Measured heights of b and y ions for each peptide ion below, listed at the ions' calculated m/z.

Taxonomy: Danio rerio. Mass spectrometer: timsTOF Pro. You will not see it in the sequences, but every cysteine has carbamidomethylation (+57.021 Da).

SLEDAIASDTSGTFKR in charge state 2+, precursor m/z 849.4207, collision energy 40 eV
[303.214:108] y2
[330.166:108] b3
[445.193:685] b4
[450.282:187] y3
[516.230:1000] b5
[551.330:167] y4
[608.352:243] y5
[629.314:375] b6
[695.383:139] y6
[700.351:398] b7
[787.383:36] b8
[796.431:390] y7
[902.410:84] b9
[911.458:263] y8
[998.490:223] y9
[1003.458:76] b10
[1069.527:339] y10
[1182.611:112] y11
[1253.648:36] y12
[1368.675:88] y13
[1395.627:40] b14

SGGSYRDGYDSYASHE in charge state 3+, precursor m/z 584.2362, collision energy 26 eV
[202.082:152] b3
[285.119:122] y2
[289.114:274] b4
[303.630:384] y5^2+
[304.643:573] b6^2+
[347.146:348] y6^2+
[372.151:348] y3
[390.667:213] b8^2+
[404.659:238] y7^2+
[443.188:579] y4
[472.199:79] b9^2+
[486.191:140] y8^2+
[529.712:640] b10^2+
[572.215:268] y10^2+
[573.228:348] b11^2+
[606.252:823] y5
[608.279:219] b6
[650.265:128] y11^2+
[693.284:835] y6
[723.306:219] b7
[731.797:445] y12^2+
[775.313:335] y13^2+
[780.327:384] b8
[803.824:1000] y14^2+
[808.311:189] y7
[832.335:573] y15^2+
[943.390:226] b9
[971.374:67] y8
[1028.396:171] y9
[1058.417:128] b10
[1143.422:287] y10
[1145.449:73] b11
[1308.513:122] b12

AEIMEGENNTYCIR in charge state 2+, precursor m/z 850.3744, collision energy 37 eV
[288.203:730] y2
[314.171:978] b3
[445.212:708] b4
[448.234:1000] y3
[574.254:764] b5
[611.297:944] y4
[631.276:259] b6
[712.345:742] y5
[760.318:652] b7
[826.388:247] y6
[874.361:393] b8
[940.431:124] y7
[988.404:674] b9
[1069.473:247] y8
[1089.452:135] b10
[1126.495:820] y9
[1252.515:270] b11
[1255.537:573] y10
[1386.578:101] y11

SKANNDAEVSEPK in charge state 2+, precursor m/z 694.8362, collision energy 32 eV
[216.134:650] b2
[244.166:767] y2
[287.171:833] b3
[373.208:350] y3
[401.214:167] b4
[460.240:1000] y4
[515.257:150] b5
[559.309:417] y5
[630.284:667] b6
[688.351:217] y6
[701.321:167] b7
[759.388:350] y7
[830.364:800] b8
[874.415:217] y8
[929.432:183] b9
[988.458:650] y9
[1016.464:183] b10
[1102.501:150] y10
[1145.507:217] b11
[1173.538:367] y11

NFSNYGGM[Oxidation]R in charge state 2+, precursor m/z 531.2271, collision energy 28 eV
[262.119:640] b2
[349.151:1000] b3
[379.176:487] y3
[436.197:180] y4
[463.194:459] b4
[599.261:559] y5
[626.257:315] b5
[713.304:99] y6
[800.336:585] y7
[947.404:775] y8

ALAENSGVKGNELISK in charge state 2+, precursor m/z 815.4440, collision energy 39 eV
[234.145:782] y2
[256.166:552] b3
[347.229:793] y3
[385.208:276] b4
[460.313:494] y4
[499.251:299] b5
[586.283:264] b6
[589.356:391] y5
[643.305:1000] b7
[703.398:276] y6
[742.373:402] b8
[760.420:230] y7
[870.468:241] b9
[888.515:264] y8
[987.583:218] y9
[1041.532:345] b11
[1044.605:103] y10
[1170.575:253] b12
[1245.680:103] y12
[1283.659:218] b13